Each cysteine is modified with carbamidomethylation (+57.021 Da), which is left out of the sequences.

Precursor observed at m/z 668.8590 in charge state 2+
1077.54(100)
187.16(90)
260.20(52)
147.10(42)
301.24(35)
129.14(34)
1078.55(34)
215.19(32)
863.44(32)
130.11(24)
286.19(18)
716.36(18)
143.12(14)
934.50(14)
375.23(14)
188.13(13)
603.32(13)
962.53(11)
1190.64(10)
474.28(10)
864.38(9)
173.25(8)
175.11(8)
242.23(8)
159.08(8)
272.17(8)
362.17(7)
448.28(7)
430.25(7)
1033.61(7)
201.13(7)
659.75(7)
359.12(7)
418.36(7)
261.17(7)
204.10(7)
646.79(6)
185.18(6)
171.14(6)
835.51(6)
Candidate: TTRDEIFVDLK
ID confidence: 99%
Also possible: n/a
Monoisotopic mass: 1335.7034 Da
Intensity explained: 57%
Cleavages seen: 6 of 10
Protein: Bifunctional protein FolD (folD, A0QSY5)
Protein positions: 10-20
Taxon: Mycolicibacterium smegmatis
Precursor neutral mass: 1335.703 Da
Marked peaks:
| m/z | ion |
|---|---|
| 1077.54 | b9 |
| 260.20 | y2 |
| 147.10 | y1 |
| 129.14 | y1-H2O |
| 1078.55 | b9 isotope |
| 863.44 | y7 or b7 |
| 716.36 | b6 |
| 934.50 | a8 |
| 375.23 | y3 |
| 603.32 | b5 |
| 962.53 | b8 |
| 1190.64 | b10 |
| 474.28 | b4 or y4 |
| 175.11 | a2 |
| 242.23 | y2-H2O |
| 659.75 | prec-H2O++ |
| 359.12 | b3 |
| 185.18 | b2-H2O |
| 835.51 | a7 |

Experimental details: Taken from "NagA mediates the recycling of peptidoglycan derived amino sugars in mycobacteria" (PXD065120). Species sampled: Mycolicibacterium smegmatis. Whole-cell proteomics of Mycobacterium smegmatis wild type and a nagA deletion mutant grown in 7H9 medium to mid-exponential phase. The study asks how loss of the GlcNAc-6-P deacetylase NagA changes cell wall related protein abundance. The sample: material: whole cells; medium: Middlebrook 7H9; time: mid-exponential phase (OD600 0.8); genotype: wild type. The proteins had been digested by trypsin. The data come from Orbitrap Fusion. The fragment scans are low resolution (about ±0.5 m/z).